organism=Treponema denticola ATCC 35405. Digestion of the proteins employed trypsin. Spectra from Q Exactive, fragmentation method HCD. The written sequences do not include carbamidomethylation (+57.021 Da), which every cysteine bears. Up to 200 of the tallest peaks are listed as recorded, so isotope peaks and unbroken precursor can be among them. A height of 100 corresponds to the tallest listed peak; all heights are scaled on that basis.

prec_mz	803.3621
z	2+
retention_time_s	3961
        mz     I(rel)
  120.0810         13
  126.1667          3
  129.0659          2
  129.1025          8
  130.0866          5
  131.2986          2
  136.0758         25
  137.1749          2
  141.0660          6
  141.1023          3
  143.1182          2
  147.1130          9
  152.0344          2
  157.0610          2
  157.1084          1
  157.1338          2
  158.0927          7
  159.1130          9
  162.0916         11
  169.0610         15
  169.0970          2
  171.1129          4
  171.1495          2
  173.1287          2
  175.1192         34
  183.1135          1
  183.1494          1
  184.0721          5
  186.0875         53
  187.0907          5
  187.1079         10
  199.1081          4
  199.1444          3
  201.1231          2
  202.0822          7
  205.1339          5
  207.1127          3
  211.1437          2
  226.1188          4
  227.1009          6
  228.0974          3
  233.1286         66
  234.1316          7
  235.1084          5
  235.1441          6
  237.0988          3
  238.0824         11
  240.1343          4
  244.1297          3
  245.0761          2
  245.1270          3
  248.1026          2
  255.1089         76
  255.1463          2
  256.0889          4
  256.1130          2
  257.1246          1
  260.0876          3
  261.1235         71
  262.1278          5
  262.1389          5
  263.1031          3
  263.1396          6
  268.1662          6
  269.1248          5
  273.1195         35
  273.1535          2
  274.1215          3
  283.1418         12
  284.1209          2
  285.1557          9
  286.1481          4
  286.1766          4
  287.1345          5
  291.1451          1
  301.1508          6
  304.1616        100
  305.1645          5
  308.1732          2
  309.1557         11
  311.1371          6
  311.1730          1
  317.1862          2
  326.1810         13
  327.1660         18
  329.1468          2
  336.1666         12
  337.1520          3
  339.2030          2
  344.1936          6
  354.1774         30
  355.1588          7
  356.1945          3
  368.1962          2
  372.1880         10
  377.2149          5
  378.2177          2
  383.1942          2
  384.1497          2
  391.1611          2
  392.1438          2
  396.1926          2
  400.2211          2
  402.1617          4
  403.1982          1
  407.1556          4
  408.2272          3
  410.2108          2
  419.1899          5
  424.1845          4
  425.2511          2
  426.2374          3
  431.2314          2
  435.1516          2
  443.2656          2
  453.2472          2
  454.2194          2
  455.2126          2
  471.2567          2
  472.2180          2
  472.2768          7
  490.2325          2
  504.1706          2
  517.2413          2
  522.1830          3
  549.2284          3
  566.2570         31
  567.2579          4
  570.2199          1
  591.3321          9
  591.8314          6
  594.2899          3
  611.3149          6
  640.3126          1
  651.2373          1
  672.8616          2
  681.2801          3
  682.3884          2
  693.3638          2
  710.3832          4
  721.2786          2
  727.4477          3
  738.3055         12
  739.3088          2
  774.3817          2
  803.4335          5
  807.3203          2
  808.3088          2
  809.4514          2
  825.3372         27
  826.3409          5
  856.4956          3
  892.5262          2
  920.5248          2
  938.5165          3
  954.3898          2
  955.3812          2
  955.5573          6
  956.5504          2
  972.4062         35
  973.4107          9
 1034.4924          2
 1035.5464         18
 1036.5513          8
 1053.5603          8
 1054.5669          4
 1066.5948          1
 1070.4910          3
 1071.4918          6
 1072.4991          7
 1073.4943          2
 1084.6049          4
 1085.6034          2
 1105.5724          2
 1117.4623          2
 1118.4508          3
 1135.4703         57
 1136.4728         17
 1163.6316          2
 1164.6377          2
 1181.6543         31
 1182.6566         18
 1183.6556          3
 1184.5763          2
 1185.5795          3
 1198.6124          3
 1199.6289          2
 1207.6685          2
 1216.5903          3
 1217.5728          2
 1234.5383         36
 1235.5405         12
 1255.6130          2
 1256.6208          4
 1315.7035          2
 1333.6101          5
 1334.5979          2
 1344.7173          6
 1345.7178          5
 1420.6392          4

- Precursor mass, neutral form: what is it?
  The value is 1604.710 Da, the product of (m/z − 1.00728) and 2.

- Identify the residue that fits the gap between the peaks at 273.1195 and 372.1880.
  The distance between the peaks is 99.0685, which fits the residue mass of valine (V), 99.0684.

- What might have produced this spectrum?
  ANSVVYFSGDFDER
How sure: very strong

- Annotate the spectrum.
  - 120.0810: Imm-F
- 136.0758: Imm-Y
- 157.1084: y1-H2O
- 158.0927: a2
- 159.1130: int(SV-CO)
- 169.0610: b2-NH3
- 169.0970: int(SV-H2O)
- 171.1495: int(VV-CO)
- 175.1192: y1
- 184.0721: int(NS-H2O)
- 186.0875: b2
- 187.0907: b2 isotope
- 187.1079: int(SV)
- 199.1444: int(VV)
- 202.0822: int(NS)
- 207.1127: int(FS-CO)
- 235.1084: int(FS)
- 235.1441: int(VY-CO)
- 245.0761: int(DE)
- 245.1270: a3
- 255.1089: b3-H2O
- 256.1130: b3-H2O isotope
- 260.0876: int(SGD)
- 263.1031: int(DF)
- 263.1396: int(VY)
- 268.1662: int(SVV-H2O)
- 273.1195: b3
- 274.1215: b3 isotope
- 283.1418: int(YF-CO)
- 286.1481: y2-H2O
- 286.1766: int(SVV)
- 287.1345: y2-NH3
- 301.1508: int(NSV)
- 304.1616: y2
- 305.1645: y2 isotope
- 311.1371: int(YF)
- 344.1936: a4
- 354.1774: b4-H2O
- 355.1588: b4-NH3
- 372.1880: b4
- 392.1438: int(FDE)
- 400.2211: int(NSVV)
- 402.1617: y3-NH3
- 407.1556: int(FSGD)
- 410.2108: int(VYF)
- 419.1899: y3
- 435.1516: int(GDFD)
- 453.2472: b5-H2O
- 471.2567: b5
- 549.2284: y4-NH3
- 566.2570: y4
- 567.2579: y4 isotope
- 681.2801: y5
- 721.2786: y6-NH3
- 738.3055: y6
- 739.3088: y6 isotope
- 807.3203: y7-H2O
- 808.3088: y7-NH3
- 825.3372: y7
- 826.3409: y7 isotope
- 954.3898: y8-H2O
- 955.3812: y8-NH3
- 972.4062: y8
- 973.4107: y8 isotope
- 1117.4623: y9-H2O
- 1118.4508: y9-NH3
- 1135.4703: y9
- 1136.4728: y9 isotope
- 1234.5383: y10
- 1235.5405: y10 isotope
- 1333.6101: y11
- 1420.6392: y12

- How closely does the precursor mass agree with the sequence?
  Calculation gives m/z 803.3626, hence an error of -0.7 ppm.

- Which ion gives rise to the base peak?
  What appears at m/z 304.1616 is y2, namely the last 2 residues (ER), charge 1+.

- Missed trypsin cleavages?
  No site was missed.